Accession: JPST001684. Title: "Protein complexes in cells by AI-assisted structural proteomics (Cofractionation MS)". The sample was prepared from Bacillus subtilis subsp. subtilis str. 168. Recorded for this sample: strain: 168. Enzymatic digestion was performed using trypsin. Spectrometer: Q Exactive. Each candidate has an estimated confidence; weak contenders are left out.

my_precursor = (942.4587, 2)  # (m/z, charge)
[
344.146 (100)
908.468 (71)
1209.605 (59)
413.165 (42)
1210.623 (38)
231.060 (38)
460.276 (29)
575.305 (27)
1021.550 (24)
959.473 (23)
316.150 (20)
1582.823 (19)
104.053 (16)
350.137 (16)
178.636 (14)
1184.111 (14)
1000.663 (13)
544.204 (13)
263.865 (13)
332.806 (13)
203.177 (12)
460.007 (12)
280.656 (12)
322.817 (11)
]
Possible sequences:
1) DDLMSLGMLGLYDALEK (prob. 90%)
Modified residues: none
Calculated monoisotopic mass: 1882.9056 Da
Error: -1.5 ppm
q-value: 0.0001
Protein: RNA polymerase sigma-D factor (sigD, P10726)
Taxon: Bacillus subtilis
Order not fixed by the main ion series: M4-L6, G7-M8, G10-Y12, A14-K17
Assigned peaks: {"b(3)": 344.146, "y(8)": 908.468, "y(11)": 1209.605, "b(2)": 231.060, "y(4)": 460.276, "y(5)": 575.305, "y(9)": 1021.550, "a(3)": 316.150, "Imm-M": 104.053, "b(5)-H2O": 544.204}